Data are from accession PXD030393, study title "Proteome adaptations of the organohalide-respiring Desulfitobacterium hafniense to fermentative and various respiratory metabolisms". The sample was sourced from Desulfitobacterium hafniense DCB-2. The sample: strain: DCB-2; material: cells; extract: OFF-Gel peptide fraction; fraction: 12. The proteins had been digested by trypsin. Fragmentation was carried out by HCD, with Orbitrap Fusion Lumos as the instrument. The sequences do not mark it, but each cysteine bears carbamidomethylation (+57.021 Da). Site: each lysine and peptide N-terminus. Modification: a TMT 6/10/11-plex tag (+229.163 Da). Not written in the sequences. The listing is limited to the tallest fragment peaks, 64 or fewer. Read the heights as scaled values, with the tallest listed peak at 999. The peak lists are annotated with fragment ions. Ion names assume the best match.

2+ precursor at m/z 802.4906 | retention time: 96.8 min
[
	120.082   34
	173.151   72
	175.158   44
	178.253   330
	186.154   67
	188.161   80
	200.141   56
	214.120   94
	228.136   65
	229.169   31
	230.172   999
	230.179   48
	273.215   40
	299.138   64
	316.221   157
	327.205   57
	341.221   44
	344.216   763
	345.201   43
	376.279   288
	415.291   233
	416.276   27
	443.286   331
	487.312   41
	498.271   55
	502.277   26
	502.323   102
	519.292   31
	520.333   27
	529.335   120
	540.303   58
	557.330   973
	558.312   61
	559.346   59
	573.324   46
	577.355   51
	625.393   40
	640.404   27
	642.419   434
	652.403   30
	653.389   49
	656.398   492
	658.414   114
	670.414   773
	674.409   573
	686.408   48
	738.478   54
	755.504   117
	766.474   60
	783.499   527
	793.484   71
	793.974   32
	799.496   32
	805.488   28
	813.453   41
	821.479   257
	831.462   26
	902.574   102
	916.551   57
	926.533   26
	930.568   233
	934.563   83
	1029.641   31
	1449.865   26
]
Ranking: none found
Neutral mass: 1602.967 Da